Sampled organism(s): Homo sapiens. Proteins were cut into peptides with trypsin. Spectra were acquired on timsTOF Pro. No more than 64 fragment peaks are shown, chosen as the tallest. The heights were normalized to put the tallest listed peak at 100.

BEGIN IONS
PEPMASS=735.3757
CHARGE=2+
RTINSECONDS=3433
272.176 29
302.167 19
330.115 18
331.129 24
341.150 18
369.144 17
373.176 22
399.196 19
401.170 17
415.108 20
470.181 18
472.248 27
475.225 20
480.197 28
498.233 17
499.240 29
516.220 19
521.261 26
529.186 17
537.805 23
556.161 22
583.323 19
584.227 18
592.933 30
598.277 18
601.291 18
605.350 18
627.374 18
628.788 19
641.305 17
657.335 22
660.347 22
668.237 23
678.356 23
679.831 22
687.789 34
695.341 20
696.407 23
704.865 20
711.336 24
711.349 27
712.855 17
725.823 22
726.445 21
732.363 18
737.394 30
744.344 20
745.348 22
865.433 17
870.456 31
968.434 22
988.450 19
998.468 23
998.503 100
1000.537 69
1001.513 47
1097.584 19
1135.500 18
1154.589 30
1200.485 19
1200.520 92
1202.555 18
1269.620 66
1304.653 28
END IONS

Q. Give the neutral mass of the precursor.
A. Evaluating 2 × (m/z − 1.00728) gives 1468.737 Da.

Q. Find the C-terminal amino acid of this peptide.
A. Arginine, i.e. R.

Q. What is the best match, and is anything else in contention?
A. TVDGVETYMVVTR
P(correct): 0.99
Runners-up: n/a

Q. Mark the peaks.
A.
373.176	b4
472.248	b5
601.291	b6
605.350	y5
998.503	y8
1097.584	y9
1154.589	y10
1269.620	y11

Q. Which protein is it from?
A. Phosphatidylinositol 5-phosphate 4-kinase type-2 beta (PIP4K2B, P78356), residues 190 to 202.

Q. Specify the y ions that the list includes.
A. y5, y8, y9, y10 and y11.

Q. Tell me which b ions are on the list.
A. b4, b5 and b6.